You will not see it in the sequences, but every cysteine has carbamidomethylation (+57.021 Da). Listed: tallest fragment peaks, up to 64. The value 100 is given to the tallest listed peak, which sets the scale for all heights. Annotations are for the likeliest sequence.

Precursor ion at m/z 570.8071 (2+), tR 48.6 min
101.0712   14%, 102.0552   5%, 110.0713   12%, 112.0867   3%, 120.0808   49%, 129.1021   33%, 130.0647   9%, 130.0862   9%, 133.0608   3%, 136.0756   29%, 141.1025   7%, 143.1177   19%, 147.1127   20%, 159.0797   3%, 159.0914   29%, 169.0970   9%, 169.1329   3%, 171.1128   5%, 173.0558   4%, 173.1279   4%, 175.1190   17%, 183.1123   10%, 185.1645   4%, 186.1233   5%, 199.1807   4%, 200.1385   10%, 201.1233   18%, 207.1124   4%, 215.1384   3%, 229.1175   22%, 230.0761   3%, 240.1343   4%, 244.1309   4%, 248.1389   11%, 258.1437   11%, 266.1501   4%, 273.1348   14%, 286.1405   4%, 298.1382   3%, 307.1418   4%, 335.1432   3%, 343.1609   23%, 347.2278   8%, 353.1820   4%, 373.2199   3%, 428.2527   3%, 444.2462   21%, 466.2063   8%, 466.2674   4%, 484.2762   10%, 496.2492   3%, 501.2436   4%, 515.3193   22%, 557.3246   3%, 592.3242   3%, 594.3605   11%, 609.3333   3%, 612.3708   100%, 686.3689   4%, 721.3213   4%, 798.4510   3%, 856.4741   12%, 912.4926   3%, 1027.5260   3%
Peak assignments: 129.10 = y1-H2O, 130.09 = y1-NH3, 147.11 = y1, 159.09 = immonium W, 201.12 = a2, 229.12 = b2, 266.15 = int PPA, 343.16 = b3, 347.23 = y3, 353.18 = int PPAS, 466.27 = int PPASL, 515.32 = y5, 594.36 = y6-H2O, 612.37 = y6, 798.45 = y7, 912.49 = y8, 1027.53 = y9
Putative peptide: LDNWPPASLK
Assignment confidence: 0.99
Mods: none
Chemical formula: C53H81N13O15
Calculated monoisotopic mass: 1139.5975 Da
Error: +1.9 ppm
Matched intensity: 46%
Bond coverage: 7 of 9
Precursor neutral mass: 1139.600 Da
Residues whose order the peaks leave open: P6-A7, S8-L9

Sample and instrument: The protease used was trypsin. Run on Q Exactive, fragmented with HCD.